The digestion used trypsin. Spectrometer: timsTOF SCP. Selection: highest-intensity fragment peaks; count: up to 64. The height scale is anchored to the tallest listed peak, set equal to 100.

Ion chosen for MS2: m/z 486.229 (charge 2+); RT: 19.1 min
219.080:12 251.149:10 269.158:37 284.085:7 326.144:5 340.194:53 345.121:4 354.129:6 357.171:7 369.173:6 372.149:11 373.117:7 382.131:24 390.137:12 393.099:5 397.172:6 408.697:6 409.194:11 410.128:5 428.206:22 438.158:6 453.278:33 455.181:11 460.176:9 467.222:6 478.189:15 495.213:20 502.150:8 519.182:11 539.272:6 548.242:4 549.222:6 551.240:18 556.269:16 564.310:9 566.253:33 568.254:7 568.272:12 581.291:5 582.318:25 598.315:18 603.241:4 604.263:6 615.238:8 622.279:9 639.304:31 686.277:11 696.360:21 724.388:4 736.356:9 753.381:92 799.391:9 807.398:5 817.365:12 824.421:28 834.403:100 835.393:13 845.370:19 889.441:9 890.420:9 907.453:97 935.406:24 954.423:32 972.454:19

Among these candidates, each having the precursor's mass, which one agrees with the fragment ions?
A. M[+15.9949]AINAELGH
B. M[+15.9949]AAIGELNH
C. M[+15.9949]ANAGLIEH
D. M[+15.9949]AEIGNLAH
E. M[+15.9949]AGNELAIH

E, namely M[+15.9949]AGNELAIH. b and y ions matched: 3 for A, 3 for B, 3 for C, 4 for D and 10 for E.

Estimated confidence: 99%
Labelled peaks: 753.38 y7; 340.19 y3; 269.16 y2; 453.28 y4; 639.30 b7-CH4SO; 824.42 y8; 582.32 y5; 696.36 y6; 219.08 b2; 390.14 b4; 519.18 b5; 455.18 b5-CH4SO; 686.28 b7-NH3; 372.15 int AGNE; 251.15 y2-H2O; 736.36 y7-NH3; 564.31 y5-H2O; 615.24 b6-NH3; 502.15 b5-NH3; 357.17 int NEL; 373.12 b4-NH3; 326.14 b4-CH4SO; 807.40 y8-NH3